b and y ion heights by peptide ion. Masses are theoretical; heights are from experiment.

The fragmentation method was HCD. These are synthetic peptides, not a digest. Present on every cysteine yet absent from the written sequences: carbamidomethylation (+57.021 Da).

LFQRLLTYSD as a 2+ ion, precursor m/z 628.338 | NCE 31
mz=134.04 int=20 "y1"
mz=221.08 int=100 "y2"
mz=261.16 int=12 "b2"
mz=384.14 int=18 "y3"
mz=389.22 int=4 "b3"
mz=436.77 int=6 "b7(2+)"
mz=485.19 int=4 "y4"
mz=545.32 int=18 "b4"
mz=561.82 int=4 "b9(2+)"
mz=658.40 int=21 "b5"
mz=771.49 int=59 "b6"
mz=867.46 int=9 "y7"
mz=872.54 int=70 "b7"
mz=995.52 int=30 "y8"
mz=1035.60 int=51 "b8"
mz=1122.63 int=7 "b9"
mz=1142.58 int=9 "y9"

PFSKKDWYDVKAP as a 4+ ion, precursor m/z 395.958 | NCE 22
mz=116.07 int=59 "y1"
mz=187.11 int=27 "y2"
mz=207.64 int=12 "y4(2+)"
mz=245.13 int=12 "b2"
mz=265.15 int=4 "y5(2+)"
mz=294.68 int=4 "b5(2+)"
mz=297.16 int=4 "b7(3+)"
mz=315.20 int=68 "y3"
mz=332.16 int=4 "b3"
mz=351.51 int=18 "b8(3+)"
mz=352.19 int=14 "b6(2+)"
mz=374.53 int=11 "y9(3+)"
mz=389.85 int=100 "b9(3+)"
mz=414.27 int=39 "y4"
mz=445.23 int=18 "b7(2+)"
mz=489.25 int=61 "b12(3+)"
mz=495.26 int=29 "y12(3+)"
mz=526.76 int=23 "b8(2+)"
mz=529.30 int=50 "y5"
mz=561.28 int=4 "y9(2+)"
mz=584.28 int=100 "b9(2+)"
mz=633.81 int=18 "b10(2+)"
mz=697.86 int=7 "b11(2+)"
mz=703.38 int=4 "b6"

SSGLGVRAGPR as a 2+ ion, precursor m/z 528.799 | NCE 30
mz=175.07 int=32 "b2"
mz=175.12 int=100 "y1"
mz=232.09 int=66 "b3"
mz=272.17 int=34 "y2"
mz=329.19 int=26 "y3"
mz=345.18 int=13 "b4"
mz=356.71 int=9 "y7(2+)"
mz=400.23 int=62 "y4"
mz=402.20 int=6 "b5"
mz=413.26 int=9 "y8(2+)"
mz=441.77 int=30 "y9(2+)"
mz=485.28 int=13 "y10(2+)"
mz=501.27 int=13 "b6"
mz=556.33 int=28 "y5"
mz=657.37 int=32 "b7"
mz=712.42 int=32 "y7"
mz=785.43 int=38 "b9"
mz=882.48 int=51 "b10"

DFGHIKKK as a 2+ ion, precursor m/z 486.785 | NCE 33
mz=147.11 int=100 "y1"
mz=263.10 int=15 "b2"
mz=275.21 int=46 "y2"
mz=320.12 int=3 "b3"
mz=327.23 int=36 "y5(2+)"
mz=355.74 int=42 "y6(2+)"
mz=403.30 int=38 "y3"
mz=413.73 int=11 "b7(2+)"
mz=429.27 int=60 "y7(2+)"
mz=457.18 int=100 "b4"
mz=516.39 int=31 "y4"
mz=570.27 int=39 "b5"
mz=653.45 int=15 "y5"
mz=698.36 int=12 "b6"
mz=710.47 int=71 "y6"
mz=826.46 int=22 "b7"

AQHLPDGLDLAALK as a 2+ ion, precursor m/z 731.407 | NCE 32
mz=147.11 int=12 "y1"
mz=200.10 int=4 "b2"
mz=260.20 int=6 "y2"
mz=331.23 int=5 "y3"
mz=337.16 int=85 "b3"
mz=402.27 int=5 "y4"
mz=450.25 int=27 "b4"
mz=474.23 int=3 "b9(2+)"
mz=506.79 int=1 "y10(2+)"
mz=515.36 int=10 "y5"
mz=530.77 int=2 "b10(2+)"
mz=566.29 int=3 "b11(2+)"
mz=630.38 int=2 "y6"
mz=631.86 int=10 "y12(2+)"
mz=662.33 int=1 "b6"
mz=800.49 int=11 "y8"
mz=915.51 int=3 "y9"
mz=947.46 int=4 "b9"
mz=1012.57 int=100 "y10"
mz=1060.54 int=2 "b10"
mz=1125.65 int=14 "y11"
mz=1131.58 int=2 "b11"
mz=1202.62 int=5 "b12"
mz=1262.71 int=5 "y12"
mz=1315.70 int=2 "b13"

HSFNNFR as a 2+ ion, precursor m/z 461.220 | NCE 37
mz=175.12 int=43 "y1"
mz=225.10 int=33 "b2"
mz=322.19 int=20 "y2"
mz=436.23 int=4 "y3"
mz=550.27 int=19 "y4"
mz=697.34 int=46 "y5"
mz=784.37 int=100 "y6"

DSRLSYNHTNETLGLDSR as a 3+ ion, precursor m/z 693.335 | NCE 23
mz=175.12 int=8 "y1"
mz=262.15 int=92 "y2"
mz=487.23 int=32 "b8(2+)"
mz=490.26 int=5 "y4"
mz=537.75 int=43 "b9(2+)"
mz=547.28 int=30 "y5"
mz=594.77 int=19 "b10(2+)"
mz=621.81 int=8 "y11(2+)"
mz=659.29 int=43 "b11(2+)"
mz=660.37 int=14 "y6"
mz=709.82 int=19 "b12(2+)"
mz=761.42 int=22 "y7"
mz=766.36 int=24 "b13(2+)"
mz=794.87 int=11 "b14(2+)"
mz=836.39 int=19 "b7"
mz=851.41 int=8 "b15(2+)"
mz=890.46 int=11 "y8"
mz=908.93 int=100 "b16(2+)"
mz=973.45 int=11 "b8"
mz=1004.50 int=35 "y9"
mz=1105.55 int=16 "y10"

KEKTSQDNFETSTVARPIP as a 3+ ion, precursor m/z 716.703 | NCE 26
mz=116.07 int=55 "y1"
mz=258.14 int=7 "b2"
mz=326.21 int=7 "y3"
mz=386.24 int=10 "b3"
mz=409.21 int=10 "b7(2+)"
mz=482.31 int=17 "y4"
mz=487.29 int=7 "b4"
mz=539.76 int=28 "b9(2+)"
mz=553.35 int=79 "y5"
mz=604.28 int=72 "b10(2+)"
mz=652.41 int=52 "y6"
mz=654.81 int=41 "b11(2+)"
mz=698.32 int=24 "b12(2+)"
mz=702.38 int=14 "b6"
mz=748.85 int=21 "b13(2+)"
mz=753.46 int=72 "y7"
mz=798.38 int=17 "b14(2+)"
mz=817.41 int=17 "b7"
mz=833.90 int=10 "b15(2+)"
mz=840.49 int=93 "y8"
mz=911.95 int=17 "b16(2+)"
mz=931.45 int=17 "b8"
mz=941.54 int=100 "y9"
mz=1010.50 int=7 "y18(2+)"
mz=1017.02 int=48 "b18(2+)"
mz=1070.58 int=28 "y10"
mz=1078.52 int=14 "b9"
mz=1207.56 int=10 "b10"
mz=1217.65 int=7 "y11"

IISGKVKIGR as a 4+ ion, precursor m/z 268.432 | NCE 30
mz=175.12 int=16 "y1"
mz=232.14 int=33 "y2"
mz=237.16 int=2 "y4(2+)"
mz=282.18 int=1 "y8(3+)"
mz=286.70 int=3 "y5(2+)"
mz=345.22 int=47 "y3"
mz=350.75 int=15 "y6(2+)"
mz=379.26 int=27 "y7(2+)"
mz=422.77 int=65 "y8(2+)"
mz=473.32 int=100 "y4"
mz=572.39 int=85 "y5"
mz=700.48 int=4 "y6"
mz=757.50 int=2 "y7"

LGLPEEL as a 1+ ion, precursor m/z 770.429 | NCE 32
mz=132.10 int=5 "y1"
mz=171.11 int=2 "b2"
mz=261.14 int=7 "y2"
mz=284.20 int=3 "b3"
mz=390.19 int=5 "y3"
mz=487.24 int=100 "y4"
mz=600.32 int=8 "y5"
mz=639.33 int=7 "b6"
mz=657.35 int=5 "y6"

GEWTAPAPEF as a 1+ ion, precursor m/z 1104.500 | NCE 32
mz=187.07 int=3 "b2"
mz=295.13 int=3 "y2"
mz=373.15 int=4 "b3"
mz=392.18 int=100 "y3"
mz=463.22 int=8 "y4"
mz=474.20 int=5 "b4"
mz=545.24 int=6 "b5"
mz=560.27 int=29 "y5"
mz=631.31 int=6 "y6"
mz=642.29 int=2 "b6"
mz=713.33 int=3 "b7"

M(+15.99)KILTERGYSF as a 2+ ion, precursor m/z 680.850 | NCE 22
mz=166.09 int=4 "y1"
mz=253.12 int=17 "y2"
mz=276.14 int=77 "b2"
mz=389.22 int=96 "b3"
mz=444.75 int=2 "b7(2+)"
mz=473.20 int=2 "y4"
mz=502.31 int=27 "b4"
mz=554.79 int=61 "b9(2+)"
mz=598.31 int=71 "b10(2+)"
mz=603.35 int=7 "b5"
mz=607.33 int=21 "y10(2+)"
mz=629.30 int=12 "y5"
mz=732.40 int=7 "b6"
mz=758.35 int=15 "y6"
mz=859.39 int=48 "y7"
mz=888.50 int=4 "b7"
mz=972.48 int=100 "y8"
mz=1085.56 int=78 "y9"
mz=1108.58 int=10 "b9"
mz=1195.61 int=2 "b10"
mz=1213.66 int=3 "y10"